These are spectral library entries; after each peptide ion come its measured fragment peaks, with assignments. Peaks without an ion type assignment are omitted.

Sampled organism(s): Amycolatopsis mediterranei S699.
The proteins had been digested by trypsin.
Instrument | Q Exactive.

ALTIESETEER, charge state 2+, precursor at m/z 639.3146
157.133;572 = a2,
175.119;199 = y1,
185.128;397 = b2,
187.144;544 = internal-LT-CO,
197.128;85 = internal-LT-H2O,
215.139;224 = internal-LT,
243.134;38 = internal-IE,
268.165;309 = b3-H2O,
286.176;310 = b3,
304.161;129 = y2,
381.250;82 = b4-H2O,
433.204;27 = y3,
534.254;160 = y4,
663.288;107 = y5,
750.324;571 = y6,
861.355;160 = y7-H2O,
879.367;999 = y7,
992.454;422 = y8,
1093.498;421 = y9
Conf.: high, 99%

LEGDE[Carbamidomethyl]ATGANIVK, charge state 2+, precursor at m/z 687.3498
102.055;82 = imm(E),
129.103;143 = y1-H2O,
130.086;102 = y1-NH3,
141.066;24 = internal-TG-H2O,
147.113;229 = y1,
159.076;399 = internal-TG,
186.088;27 = internal-AN,
215.139;999 = a2,
243.108;31 = internal-GAN,
243.133;593 = b2,
246.181;206 = y2,
258.108;28 = internal-E[Carbamidomethyl]A,
272.160;62 = a3,
284.088;83 = internal-DE[Carbamidomethyl]-H2O,
300.154;136 = b3,
302.097;98 = internal-DE[Carbamidomethyl],
344.156;28 = internal-TGAN,
356.189;53 = internal-GANI,
359.119;166 = internal-GDE[Carbamidomethyl],
359.265;32 = y3,
415.182;85 = b4,
473.304;97 = y4,
544.347;67 = y5,
601.366;304 = y6,
702.413;417 = y7,
773.450;333 = y8,
959.516;73 = y9,
1074.539;55 = y10,
1131.567;210 = y11
Conf.: fairly high, 90%